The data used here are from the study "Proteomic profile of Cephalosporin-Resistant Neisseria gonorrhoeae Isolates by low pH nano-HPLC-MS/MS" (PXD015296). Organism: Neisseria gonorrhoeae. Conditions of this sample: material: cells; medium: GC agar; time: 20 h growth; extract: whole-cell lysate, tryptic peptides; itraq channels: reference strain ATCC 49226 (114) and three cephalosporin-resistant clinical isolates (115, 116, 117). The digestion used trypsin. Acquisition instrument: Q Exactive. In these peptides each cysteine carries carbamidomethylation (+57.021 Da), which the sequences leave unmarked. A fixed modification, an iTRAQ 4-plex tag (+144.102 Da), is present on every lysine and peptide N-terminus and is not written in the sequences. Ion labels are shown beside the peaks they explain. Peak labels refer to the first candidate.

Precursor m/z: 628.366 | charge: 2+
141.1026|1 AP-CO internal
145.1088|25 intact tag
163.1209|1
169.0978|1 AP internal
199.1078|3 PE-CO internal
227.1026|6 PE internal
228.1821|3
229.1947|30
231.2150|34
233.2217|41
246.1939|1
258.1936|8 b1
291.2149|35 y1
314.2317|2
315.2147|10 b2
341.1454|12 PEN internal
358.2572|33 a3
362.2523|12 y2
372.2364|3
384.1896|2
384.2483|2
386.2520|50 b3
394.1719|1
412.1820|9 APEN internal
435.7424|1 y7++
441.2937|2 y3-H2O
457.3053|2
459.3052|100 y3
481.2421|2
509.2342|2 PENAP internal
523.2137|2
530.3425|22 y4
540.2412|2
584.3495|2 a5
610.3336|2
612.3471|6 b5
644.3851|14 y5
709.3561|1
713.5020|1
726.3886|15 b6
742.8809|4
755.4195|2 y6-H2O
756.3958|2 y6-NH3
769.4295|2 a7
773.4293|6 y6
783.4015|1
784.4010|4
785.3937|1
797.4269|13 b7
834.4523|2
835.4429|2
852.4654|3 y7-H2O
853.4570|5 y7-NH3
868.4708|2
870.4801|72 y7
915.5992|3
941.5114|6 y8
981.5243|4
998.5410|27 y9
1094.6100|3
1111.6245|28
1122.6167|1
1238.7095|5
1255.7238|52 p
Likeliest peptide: IGAPENAPAK, almost certain, 99%
Mods: only the fixed ones | Theoretical neutral mass: 1254.7176 Da